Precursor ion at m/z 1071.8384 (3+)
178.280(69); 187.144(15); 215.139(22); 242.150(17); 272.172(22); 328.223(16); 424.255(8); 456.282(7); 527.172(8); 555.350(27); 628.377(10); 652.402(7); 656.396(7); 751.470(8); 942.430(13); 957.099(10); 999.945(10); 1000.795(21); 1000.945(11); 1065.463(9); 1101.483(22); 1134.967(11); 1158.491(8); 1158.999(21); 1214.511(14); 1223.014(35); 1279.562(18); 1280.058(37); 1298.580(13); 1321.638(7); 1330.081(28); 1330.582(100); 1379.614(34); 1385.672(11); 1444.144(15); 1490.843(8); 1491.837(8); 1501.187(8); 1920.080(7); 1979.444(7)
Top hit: TLLQVTLEDAMDADETFEMLM(+15.99)GDKVEPR (prob. 50%) or TLLQVTLEDAMDADETFEM(+15.99)LMGDKVEPR (prob. 40%)
Protein match: DNA gyrase subunit B (gyrB, P05652)
Residues: 595-622
Peak identities (top candidate):
178.280(69) unassigned; 187.144(15) a2+; 215.139(22) b2+; 242.150(17) internal-LQ; 272.172(22) y2+; 328.223(16) b3+; 424.255(8) unassigned; 456.282(7) b4+; 527.172(8) unassigned; 555.350(27) b5+; 628.377(10) y5+; 652.402(7) unassigned; 656.396(7) b6+; 751.470(8) b7-H2O+; 942.430(13) y16++; 957.099(10) unassigned; 999.945(10) y17++; 1000.795(21) unassigned; 1000.945(11) unassigned; 1065.463(9) y18++; 1101.483(22) unassigned; 1134.967(11) unassigned; 1158.491(8) y20++; 1158.999(21) y20++ 13C; 1214.511(14) y21-NH3++; 1223.014(35) y21++; 1279.562(18) y22++; 1280.058(37) y22++ 13C; 1298.580(13) unassigned; 1321.638(7) unassigned; 1330.081(28) y23++; 1330.582(100) unassigned; 1379.614(34) y24++; 1385.672(11) unassigned; 1444.144(15) unassigned; 1490.843(8) unassigned; 1491.837(8) unassigned; 1501.187(8) unassigned; 1920.080(7) unassigned; 1979.444(7) unassigned

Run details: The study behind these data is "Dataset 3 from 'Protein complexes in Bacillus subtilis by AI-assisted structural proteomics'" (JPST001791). The biological material was derived from Bacillus subtilis subsp. subtilis str. 168. Experimental condition: strain: 168; material: cells, soluble proteome; treatment: in-cell crosslinking with DSSO; extract: crosslinked peptides enriched by cation exchange and size exclusion chromatography. Digestion was done with trypsin. Source instrument: Orbitrap Fusion Lumos.